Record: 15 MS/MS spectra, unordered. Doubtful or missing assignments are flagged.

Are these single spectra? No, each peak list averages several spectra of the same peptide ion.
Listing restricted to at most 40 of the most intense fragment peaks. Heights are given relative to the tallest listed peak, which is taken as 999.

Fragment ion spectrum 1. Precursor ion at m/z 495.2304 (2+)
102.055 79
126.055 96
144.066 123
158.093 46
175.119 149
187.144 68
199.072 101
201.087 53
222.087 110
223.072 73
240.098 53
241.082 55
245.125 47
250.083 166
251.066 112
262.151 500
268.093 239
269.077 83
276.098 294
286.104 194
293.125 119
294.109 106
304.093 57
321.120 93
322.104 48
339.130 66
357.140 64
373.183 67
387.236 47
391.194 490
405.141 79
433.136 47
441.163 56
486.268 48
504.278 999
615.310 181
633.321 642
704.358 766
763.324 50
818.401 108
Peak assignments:
mz,ion
175.119,y(1)
262.151,y(2)
391.194,y(3)
504.278,y(4)
633.321,y(5)
704.358,y(6)
818.401,y(7)
286.104,b(2)
357.140,b(3)
158.093,y(1)-NH3
245.125,y(2)-NH3
373.183,y(3)-H2O
486.268,y(4)-H2O
615.310,y(5)-H2O
268.093,b(2)-H2O
269.077,b(2)-NH3
339.130,b(3)-H2O
144.066,a(1)
201.087,internal AE
102.055,imm. E
ID: (ac)-ENAELESR
ID confidence: confident
Modifications: acetylation on the N-terminus
Bonds covered: 7 of 7

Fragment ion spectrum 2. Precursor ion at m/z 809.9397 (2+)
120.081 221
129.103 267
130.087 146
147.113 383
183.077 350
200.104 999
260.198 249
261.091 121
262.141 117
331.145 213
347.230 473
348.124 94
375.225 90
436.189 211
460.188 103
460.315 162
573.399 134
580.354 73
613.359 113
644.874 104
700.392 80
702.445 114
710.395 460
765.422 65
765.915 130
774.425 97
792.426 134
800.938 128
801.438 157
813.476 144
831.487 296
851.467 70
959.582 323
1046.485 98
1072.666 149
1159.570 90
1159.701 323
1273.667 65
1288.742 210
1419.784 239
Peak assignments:
mz,ion
147.113,y(1)
260.198,y(2)
347.230,y(3)
460.315,y(4)
573.399,y(5)
702.445,y(6)
831.487,y(7)
959.582,y(8)
1072.666,y(9)
1159.701,y(10)
580.354,y(10)++
1288.742,y(11)
644.874,y(11)++
1419.784,y(12)
710.395,y(12)++
774.425,y(13)++
200.104,b(2)
331.145,b(3)
460.188,b(4)
1046.485,b(9)
1159.570,b(10)
129.103,y(1)-H2O
130.087,y(1)-NH3
813.476,y(7)-H2O
765.422,y(13)-H2O++
765.915,y(13)-NH3++
183.077,b(2)-NH3
800.938,p-H2O++
261.091,internal ME
348.124,internal MES
801.438,p-H2O++ isotope
ID: AQMESLKEELLSLK
ID confidence: confident
Modifications: none
Bonds covered: 13 of 13
Species: Homo sapiens

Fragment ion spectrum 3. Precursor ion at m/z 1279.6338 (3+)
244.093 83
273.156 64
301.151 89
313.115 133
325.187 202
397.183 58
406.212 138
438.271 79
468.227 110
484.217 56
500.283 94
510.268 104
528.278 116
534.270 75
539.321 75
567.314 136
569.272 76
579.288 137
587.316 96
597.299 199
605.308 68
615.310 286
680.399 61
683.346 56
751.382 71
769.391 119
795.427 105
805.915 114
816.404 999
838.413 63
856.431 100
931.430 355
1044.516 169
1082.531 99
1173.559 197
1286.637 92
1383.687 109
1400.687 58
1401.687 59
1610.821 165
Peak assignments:
mz,ion
406.212,y(3)
534.270,y(4)
605.308,y(5)
816.404,y(7)
931.430,y(8)
1044.516,y(9)
1173.559,y(10)
1286.637,y(11)
1400.687,y(12)
1610.821,y(14)
805.915,y(14)++
856.431,y(15)++
244.093,internal NE
301.151,internal SVN
325.187,internal PLN
438.271,internal PLNL
468.227,internal PPC(cam)I
567.314,internal PLNLE
569.272,internal PPC(cam)IT
680.399,internal PLNLEI
1401.687,y(12) isotope
ID: GGVC(cam)GPSPPC(cam)ITTVSVNESLLTPLNLEIDPNAQC(cam)VK
ID confidence: probable
Modifications: carbamidomethylation on C4, carbamidomethylation on C10 and carbamidomethylation on C34
Bonds covered: 11 of 35

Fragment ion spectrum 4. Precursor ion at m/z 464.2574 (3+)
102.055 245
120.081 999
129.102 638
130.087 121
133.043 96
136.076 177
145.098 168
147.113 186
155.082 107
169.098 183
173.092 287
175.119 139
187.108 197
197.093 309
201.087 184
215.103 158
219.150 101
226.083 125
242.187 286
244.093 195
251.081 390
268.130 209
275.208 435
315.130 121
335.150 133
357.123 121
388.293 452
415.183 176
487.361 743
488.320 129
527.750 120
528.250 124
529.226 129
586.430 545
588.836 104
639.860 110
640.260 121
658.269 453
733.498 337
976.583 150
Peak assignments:
mz,ion
147.113,y(1)
275.208,y(2)
388.293,y(3)
487.361,y(4)
586.430,y(5)
733.498,y(6)
976.583,y(8)
588.836,y(10)++
215.103,b(2)
415.183,b(4)
529.226,b(5)
658.269,b(6)
129.102,y(1)-H2O
130.087,y(1)-NH3
197.093,b(2)-H2O
268.130,b(3)-H2O
640.260,b(6)-H2O
187.108,a(2)
145.098,internal TA-CO
155.082,internal TA-H2O
173.092,internal TA
201.087,internal AE
226.083,internal EN-H2O
242.187,internal LK
244.093,internal EN
315.130,internal AEN
102.055,imm. E
120.081,imm. F
ID: (ac)-ATAENEFVVLKK
ID confidence: confident
Modifications: acetylation on the N-terminus
Bonds covered: 9 of 11
Species: Homo sapiens

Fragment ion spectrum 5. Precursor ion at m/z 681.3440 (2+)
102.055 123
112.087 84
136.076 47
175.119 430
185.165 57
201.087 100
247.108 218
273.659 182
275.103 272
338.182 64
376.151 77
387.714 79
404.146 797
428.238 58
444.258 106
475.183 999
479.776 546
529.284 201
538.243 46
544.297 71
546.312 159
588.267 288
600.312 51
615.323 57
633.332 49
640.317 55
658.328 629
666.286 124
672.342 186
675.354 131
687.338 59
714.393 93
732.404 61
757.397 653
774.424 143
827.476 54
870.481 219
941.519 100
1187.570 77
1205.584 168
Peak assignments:
mz,ion
175.119,y(1)
546.312,y(4)
675.354,y(5)
338.182,y(5)++
774.424,y(6)
387.714,y(6)++
444.258,y(7)++
479.776,y(8)++
544.297,y(9)++
275.103,b(2)
404.146,b(3)
475.183,b(4)
588.267,b(5)
687.338,b(6)
1187.570,b(10)
428.238,y(3)-NH3
529.284,y(4)-NH3
658.328,y(5)-NH3
757.397,y(6)-NH3
870.481,y(7)-NH3
941.519,y(8)-NH3
247.108,a(2)
376.151,a(3)
672.342,p-H2O++
201.087,internal EA
102.055,imm. E
112.087,imm. R-NH3
136.076,imm. Y
ID: Q(pyro)YEALVETNRR
ID confidence: confident
Modifications: cyclisation to pyroglutamate on Q1
Bonds covered: 7 of 10

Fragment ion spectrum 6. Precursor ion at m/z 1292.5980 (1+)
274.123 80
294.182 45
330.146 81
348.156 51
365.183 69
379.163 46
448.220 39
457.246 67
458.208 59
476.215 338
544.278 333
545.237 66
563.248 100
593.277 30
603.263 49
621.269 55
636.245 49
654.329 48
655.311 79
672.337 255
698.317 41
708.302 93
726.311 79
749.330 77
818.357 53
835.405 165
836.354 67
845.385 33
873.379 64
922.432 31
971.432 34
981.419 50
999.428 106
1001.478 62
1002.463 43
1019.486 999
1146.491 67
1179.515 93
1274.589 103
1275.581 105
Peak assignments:
mz,ion
294.182,y(2)
457.246,y(3)
544.278,y(4)
672.337,y(5)
835.405,y(6)
922.432,y(7)
1019.486,y(8)
1179.515,y(9)
274.123,b(2)
458.208,b(4)
621.269,b(5)
749.330,b(6)
999.428,b(8)
1146.491,b(9)
654.329,y(5)-H2O
655.311,y(5)-NH3
1001.478,y(8)-H2O
1002.463,y(8)-NH3
603.263,b(5)-H2O
818.357,b(7)-H2O
981.419,b(8)-H2O
593.277,a(5)
971.432,a(8)
1274.589,p-H2O
1275.581,p-NH3
330.146,internal PSY-H2O
348.156,internal PSY
379.163,internal SYQ
476.215,internal PSYQ
563.248,internal PSYQS
726.311,internal PSYQSY
ID: LC(cam)PSYQSYFK
ID confidence: confident
Modifications: carbamidomethylation on C2
Bonds covered: 9 of 9

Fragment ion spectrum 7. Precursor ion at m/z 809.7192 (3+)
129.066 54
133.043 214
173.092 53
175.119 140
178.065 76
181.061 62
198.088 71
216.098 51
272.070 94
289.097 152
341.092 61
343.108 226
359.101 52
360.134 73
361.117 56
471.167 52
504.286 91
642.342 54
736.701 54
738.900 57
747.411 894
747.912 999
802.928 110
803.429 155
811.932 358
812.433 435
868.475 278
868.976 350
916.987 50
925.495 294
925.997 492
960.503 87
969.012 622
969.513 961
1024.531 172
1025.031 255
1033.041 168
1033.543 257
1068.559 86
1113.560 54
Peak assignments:
mz,ion
175.119,y(1)
504.286,y(8)++
642.342,y(10)++
747.411,y(12)++
811.932,y(13)++
868.475,y(14)++
925.495,y(15)++
969.012,y(16)++
1033.041,y(17)++
738.900,y(12)-NH3++
802.928,y(13)-H2O++
916.987,y(15)-NH3++
960.503,y(16)-NH3++
1024.531,y(17)-NH3++
198.088,internal QS-H2O
216.098,internal QS
289.097,internal C(cam)Q
133.043,imm. C(cam)
747.912,y(12)++ isotope
803.429,y(13)-H2O++ isotope
812.433,y(13)++ isotope
868.976,y(14)++ isotope
925.997,y(15)++ isotope
969.513,y(16)++ isotope
1025.031,y(17)-NH3++ isotope
1033.543,y(17)++ isotope
ID: (ac)-C(cam)C(cam)QSNLEPLFEGYIETLRR
ID confidence: confident
Modifications: acetylation on the N-terminus, carbamidomethylation on C1 and carbamidomethylation on C2
Bonds covered: 9 of 18

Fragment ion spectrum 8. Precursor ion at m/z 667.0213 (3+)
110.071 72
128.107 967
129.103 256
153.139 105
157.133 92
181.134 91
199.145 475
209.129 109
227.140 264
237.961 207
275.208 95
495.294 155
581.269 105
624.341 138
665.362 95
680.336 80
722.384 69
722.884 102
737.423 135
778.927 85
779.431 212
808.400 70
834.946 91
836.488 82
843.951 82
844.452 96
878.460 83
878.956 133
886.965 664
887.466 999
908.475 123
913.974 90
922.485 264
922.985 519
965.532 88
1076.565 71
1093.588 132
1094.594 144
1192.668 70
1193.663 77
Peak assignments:
mz,ion
275.208,y(2)
495.294,y(4)
624.341,y(5)
737.423,y(6)
836.488,y(7)
965.532,y(8)
1093.588,y(9)
1192.668,y(10)
665.362,y(11)++
722.384,y(12)++
778.927,y(13)++
886.965,y(15)++
922.485,y(16)++
227.140,b(2)
129.103,y(1)-H2O
1076.565,y(9)-NH3
878.460,y(15)-NH3++
913.974,y(16)-NH3++
209.129,b(2)-H2O
128.107,a(1)
199.145,a(2)
110.071,imm. H
722.884,y(12)++ isotope
878.956,y(15)-NH3++ isotope
887.466,y(15)++ isotope
922.985,y(16)++ isotope
1094.594,y(9) isotope
1193.663,y(10) isotope
ID: (ac)-LASELNHVQEVLEGYKK
ID confidence: confident
Modifications: acetylation on the N-terminus
Bonds covered: 13 of 16

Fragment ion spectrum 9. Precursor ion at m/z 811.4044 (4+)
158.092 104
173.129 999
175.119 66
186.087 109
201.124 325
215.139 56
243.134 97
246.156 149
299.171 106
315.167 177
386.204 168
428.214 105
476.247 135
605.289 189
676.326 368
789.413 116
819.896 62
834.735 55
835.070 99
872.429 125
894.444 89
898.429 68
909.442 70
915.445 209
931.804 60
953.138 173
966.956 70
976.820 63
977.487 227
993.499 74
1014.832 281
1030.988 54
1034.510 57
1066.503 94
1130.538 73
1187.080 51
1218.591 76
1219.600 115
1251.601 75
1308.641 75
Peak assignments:
mz,ion
175.119,y(1)
246.156,y(2)
476.247,y(4)
605.289,y(5)
676.326,y(6)
789.413,y(7)
977.487,y(9)
898.429,y(16)++
966.956,y(17)++
1030.988,y(18)++
1066.503,y(19)++
1130.538,y(20)++
1187.080,y(21)++
1251.601,y(22)++
834.735,y(22)+++
872.429,y(23)+++
915.445,y(24)+++
953.138,y(25)+++
976.820,y(26)+++
1014.832,y(27)+++
201.124,b(2)
315.167,b(3)
386.204,b(4)
158.092,y(1)-NH3
1034.510,y(19)-CH4SO++
1219.600,y(22)-CH4SO++
1218.591,b(22)-H2O++
173.129,a(2)
186.087,internal NA
215.139,internal TL
243.134,internal LE
299.171,internal NAL
428.214,internal NALE
835.070,y(22)+++ isotope
ID: TVNALEIELQAQHSM(ox)RDALESTLAETEAR
ID confidence: confident
Modifications: oxidation on M15
Bonds covered: 19 of 28
Species: Homo sapiens

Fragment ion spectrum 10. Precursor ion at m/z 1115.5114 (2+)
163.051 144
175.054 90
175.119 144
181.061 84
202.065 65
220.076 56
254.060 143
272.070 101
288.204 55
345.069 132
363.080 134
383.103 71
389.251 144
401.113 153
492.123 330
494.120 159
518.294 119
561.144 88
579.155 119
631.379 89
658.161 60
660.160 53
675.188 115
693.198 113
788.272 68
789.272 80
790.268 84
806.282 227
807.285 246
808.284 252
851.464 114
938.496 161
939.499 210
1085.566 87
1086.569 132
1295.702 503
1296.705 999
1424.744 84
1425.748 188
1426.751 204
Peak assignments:
mz,ion
175.119,y(1)
288.204,y(2)
389.251,y(3)
518.294,y(4)
631.379,y(5)
851.464,y(7)
938.496,y(8)
1085.566,y(9)
1295.702,y(11)
1424.744,y(12)
363.080,b(2)
492.123,b(3)
579.155,b(4)
693.198,b(5)
806.282,b(6)
345.069,b(2)-H2O
561.144,b(4)-H2O
675.188,b(5)-H2O
788.272,b(6)-H2O
175.054,a(1)
ID: (ac)-C(cam)C(cam)ESNLEPLFSGYIETLR
ID confidence: confident
Modifications: acetylation on the N-terminus, carbamidomethylation on C1 and carbamidomethylation on C2
Bonds covered: 14 of 17
Species: Homo sapiens

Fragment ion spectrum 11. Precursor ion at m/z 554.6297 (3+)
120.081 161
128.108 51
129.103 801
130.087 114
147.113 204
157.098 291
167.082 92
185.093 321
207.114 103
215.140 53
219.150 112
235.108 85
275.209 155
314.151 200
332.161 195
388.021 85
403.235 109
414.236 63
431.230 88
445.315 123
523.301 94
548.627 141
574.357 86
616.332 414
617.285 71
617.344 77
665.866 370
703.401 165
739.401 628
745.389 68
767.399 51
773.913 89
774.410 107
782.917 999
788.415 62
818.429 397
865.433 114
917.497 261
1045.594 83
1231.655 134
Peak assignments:
mz,ion
147.113,y(1)
275.209,y(2)
445.315,y(4)
574.357,y(5)
703.401,y(6)
818.429,y(7)
917.497,y(8)
1045.594,y(9)
523.301,y(9)++
1231.655,y(11)
616.332,y(11)++
665.866,y(12)++
739.401,y(13)++
782.917,y(14)++
185.093,b(2)
332.161,b(3)
431.230,b(4)
745.389,b(7)
129.103,y(1)-H2O
130.087,y(1)-NH3
773.913,y(14)-H2O++
774.410,y(14)-NH3++
167.082,b(2)-H2O
314.151,b(3)-H2O
157.098,a(2)
403.235,a(4)
548.627,p-H2O+++
207.114,internal SF-CO
235.108,internal SF
414.236,internal VGEK
120.081,imm. F
ID: PSFVGEKVDEEGLKK
ID confidence: confident
Modifications: none
Bonds covered: 12 of 14
Species: Homo sapiens

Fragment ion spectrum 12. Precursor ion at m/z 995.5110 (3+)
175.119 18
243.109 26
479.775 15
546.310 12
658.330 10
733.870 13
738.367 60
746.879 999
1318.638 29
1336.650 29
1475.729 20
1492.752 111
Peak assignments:
mz,ion
175.119,y(1)
546.310,y(4)
479.775,y(8)++
1336.650,b(12)
1492.752,b(13)
746.879,b(13)++
658.330,y(5)-NH3
1318.638,b(12)-H2O
1475.729,b(13)-NH3
738.367,b(13)-NH3++
243.109,internal NQ
ID: (ac)-PAVDLNQVLNETRNQYEALVETNRR
ID confidence: possible

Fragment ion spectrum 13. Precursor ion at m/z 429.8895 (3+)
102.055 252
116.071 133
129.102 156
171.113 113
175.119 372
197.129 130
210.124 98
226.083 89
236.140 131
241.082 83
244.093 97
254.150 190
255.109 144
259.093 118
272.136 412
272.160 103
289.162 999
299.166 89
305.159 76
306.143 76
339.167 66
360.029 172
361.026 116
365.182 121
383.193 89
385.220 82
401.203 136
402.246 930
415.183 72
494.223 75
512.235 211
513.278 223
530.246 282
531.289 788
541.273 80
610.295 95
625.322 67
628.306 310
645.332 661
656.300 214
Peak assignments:
mz,ion
175.119,y(1)
289.162,y(2)
402.246,y(3)
531.289,y(4)
645.332,y(5)
272.160,b(2)
401.203,b(3)
530.246,b(4)
272.136,y(2)-NH3
385.220,y(3)-NH3
513.278,y(4)-H2O
628.306,y(5)-NH3
254.150,b(2)-H2O
383.193,b(3)-H2O
512.235,b(4)-H2O
625.322,b(5)-H2O
116.071,a(1)
226.083,internal NE-H2O
241.082,internal EE-H2O
244.093,internal NE
259.093,internal EE
102.055,imm. E
ID: (ac)-TKEEINELNR
ID confidence: confident
Modifications: acetylation on the N-terminus
Bonds covered: 8 of 9

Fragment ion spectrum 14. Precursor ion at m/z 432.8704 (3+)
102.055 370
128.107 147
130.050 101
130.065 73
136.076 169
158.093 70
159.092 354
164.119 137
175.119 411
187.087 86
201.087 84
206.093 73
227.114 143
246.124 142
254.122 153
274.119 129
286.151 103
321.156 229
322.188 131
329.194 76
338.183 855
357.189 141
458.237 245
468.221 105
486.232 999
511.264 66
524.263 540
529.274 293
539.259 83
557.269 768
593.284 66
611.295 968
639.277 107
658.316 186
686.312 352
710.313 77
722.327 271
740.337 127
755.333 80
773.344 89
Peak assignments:
mz,ion
175.119,y(1)
338.183,y(2)
524.263,y(3)
611.295,y(4)
740.337,y(5)
130.050,b(1)
286.151,b(2)
357.189,b(3)
486.232,b(4)
557.269,b(5)
686.312,b(6)
773.344,b(7)
158.093,y(1)-NH3
321.156,y(2)-NH3
254.122,y(3)-NH3++
593.284,y(4)-H2O
722.327,y(5)-H2O
468.221,b(4)-H2O
539.259,b(5)-H2O
755.333,b(7)-H2O
102.055,a(1)
329.194,a(3)
458.237,a(4)
529.274,a(5)
658.316,a(6)
201.087,internal AE
246.124,internal SW-CO
274.119,internal SW
136.076,imm. Y
159.092,imm. W
ID: (ac)-SRAEAESWYR
ID confidence: confident
Modifications: acetylation on the N-terminus
Bonds covered: 9 of 9

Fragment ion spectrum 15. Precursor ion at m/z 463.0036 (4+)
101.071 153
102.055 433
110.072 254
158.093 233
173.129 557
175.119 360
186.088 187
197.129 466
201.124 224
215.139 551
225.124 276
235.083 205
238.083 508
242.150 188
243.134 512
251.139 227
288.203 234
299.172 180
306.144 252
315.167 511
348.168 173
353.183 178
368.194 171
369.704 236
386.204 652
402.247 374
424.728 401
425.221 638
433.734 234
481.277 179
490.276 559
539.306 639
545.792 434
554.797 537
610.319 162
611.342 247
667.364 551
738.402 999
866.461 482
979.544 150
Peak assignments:
mz,ion
175.119,y(1)
288.203,y(2)
402.247,y(3)
539.306,y(4)
667.364,y(5)
738.402,y(6)
369.704,y(6)++
866.461,y(7)
433.734,y(7)++
979.544,y(8)
490.276,y(8)++
554.797,y(9)++
611.342,y(10)++
201.124,b(2)
315.167,b(3)
386.204,b(4)
158.093,y(1)-NH3
425.221,y(7)-NH3++
545.792,y(9)-H2O++
368.194,b(4)-H2O
481.277,b(5)-H2O
610.319,b(6)-H2O
173.129,a(2)
186.088,internal NA
215.139,internal LE-CO
225.124,internal LE-H2O
242.150,internal LQ
243.134,internal LE
299.172,internal NAL
101.071,imm. Q
102.055,imm. E
110.072,imm. H
ID: TVNALEIELQAQHNLR
ID confidence: confident
Modifications: none
Bonds covered: 13 of 15

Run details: Sample: Homo sapiens. MS/MS fragmentation: HCD.